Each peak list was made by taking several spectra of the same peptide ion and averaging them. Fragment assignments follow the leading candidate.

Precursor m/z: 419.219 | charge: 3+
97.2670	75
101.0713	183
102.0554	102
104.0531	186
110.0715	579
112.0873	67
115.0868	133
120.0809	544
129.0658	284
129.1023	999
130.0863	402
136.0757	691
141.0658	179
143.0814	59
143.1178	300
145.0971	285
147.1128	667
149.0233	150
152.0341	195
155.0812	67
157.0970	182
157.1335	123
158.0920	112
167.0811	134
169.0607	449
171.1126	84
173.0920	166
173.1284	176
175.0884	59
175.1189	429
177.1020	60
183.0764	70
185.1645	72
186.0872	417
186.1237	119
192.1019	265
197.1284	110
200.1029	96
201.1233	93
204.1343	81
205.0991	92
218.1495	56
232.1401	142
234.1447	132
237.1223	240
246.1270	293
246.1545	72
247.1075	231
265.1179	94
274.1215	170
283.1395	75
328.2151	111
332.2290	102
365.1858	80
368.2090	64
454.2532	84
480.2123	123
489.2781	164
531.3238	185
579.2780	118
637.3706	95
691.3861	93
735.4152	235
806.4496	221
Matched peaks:
* 147.1128 = y1 +K
* 332.2290 = y3 +GK
* 531.3238 = y5 +AQ
* 735.4152 = y7 +GF
* 368.2090 = y7^2
* 806.4496 = y8 +A
* 454.2532 = y9^2 +T
* 186.0872 = b2 +GQ
* 129.1023 = y1-H2O
* 130.0863 = y1-NH3
* 169.0607 = b2-NH3
* 158.0920 = a2
* 101.0713 = Q immonium
* 120.0809 = F immonium
* 136.0757 = Y immonium
Top candidate: GQYTAGFAQGKK
Match probability: 99%
Elemental formula: C56H86N16O17; Matched intensity: 42%; Bond coverage: 7 of 11; Taxon: Escherichia coli

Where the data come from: Sample: Escherichia coli. Peptides were fragmented with HCD.